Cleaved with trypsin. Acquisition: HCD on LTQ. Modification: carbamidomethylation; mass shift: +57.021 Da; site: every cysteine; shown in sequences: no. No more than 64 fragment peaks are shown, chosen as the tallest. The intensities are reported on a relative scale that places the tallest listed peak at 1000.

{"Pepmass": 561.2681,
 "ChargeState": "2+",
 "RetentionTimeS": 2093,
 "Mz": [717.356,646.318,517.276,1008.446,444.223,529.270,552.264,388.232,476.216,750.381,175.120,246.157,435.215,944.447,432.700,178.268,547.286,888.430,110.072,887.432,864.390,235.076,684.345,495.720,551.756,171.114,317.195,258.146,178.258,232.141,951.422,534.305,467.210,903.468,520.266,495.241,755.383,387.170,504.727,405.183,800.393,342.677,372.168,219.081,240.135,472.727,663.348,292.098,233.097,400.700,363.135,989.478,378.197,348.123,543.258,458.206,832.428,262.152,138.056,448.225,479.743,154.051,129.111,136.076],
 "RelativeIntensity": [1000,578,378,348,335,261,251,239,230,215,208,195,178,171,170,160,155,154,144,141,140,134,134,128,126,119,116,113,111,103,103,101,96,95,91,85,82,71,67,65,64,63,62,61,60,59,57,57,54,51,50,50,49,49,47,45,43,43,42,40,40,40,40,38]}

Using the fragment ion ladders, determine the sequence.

The precursor has m/z 561.2681 and charge 2+, which gives a neutral mass of 1120.522 Da.

y ions: C-terminus first, starting mass water plus a proton (19.018):
y1 175.120: +156.102 = R
y2 246.157: +71.037 = A
y3 317.195: +71.038 = A
y4 388.232: +71.037 = A
y5 517.276: +129.044 = E
y6 646.318: +129.042 = E
y7 717.356: +71.038 = A
y8 864.390: +147.034 = M(+15.99)
y9 951.422: +87.032 = S
y10 1008.446: +57.024 = G
Whole peptide (MH+) minus the last y ion: 113.08 = L/I

b ladder as read from the N-terminus, with a proton (1.007) as the base:
b2 171.114: +170.107 = maybe A + V, or G + L/I; order not shown
b3 258.146: +87.032 = S
b4 405.183: +147.037 = M(+15.99)
b5 476.216: +71.033 = A

We match the spectrum to LGSM(+15.99)AEEAAAR, calculated mass 1120.518 Da. The mass differences alone cannot distinguish L from I.

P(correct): 99%
Identified fragments: 171.114 b2; 175.120 y1; 219.081 int M(+15.99)A; 235.076 int SM(+15.99); 240.135 b3-H2O; 246.157 y2; 258.146 b3; 292.098 int GSM(+15.99); 317.195 y3; 348.123 int M(+15.99)AE; 363.135 int GSM(+15.99)A; 387.170 b4-H2O; 388.232 y4; 400.700 y8-CH4SO++; 405.183 b4; 432.700 y8++; 448.225 a5; 458.206 b5-H2O; 467.210 y9-H2O++; 472.727 y10-CH4SO++; 476.216 b5; 495.720 y10-H2O++; 504.727 y10++; 517.276 y5; 529.270 precursor-CH4SO++; 552.264 precursor-H2O++; 646.318 y6; 717.356 y7; 800.393 y8-CH4SO; 864.390 y8; 944.447 y10-CH4SO; 951.422 y9; 1008.446 y10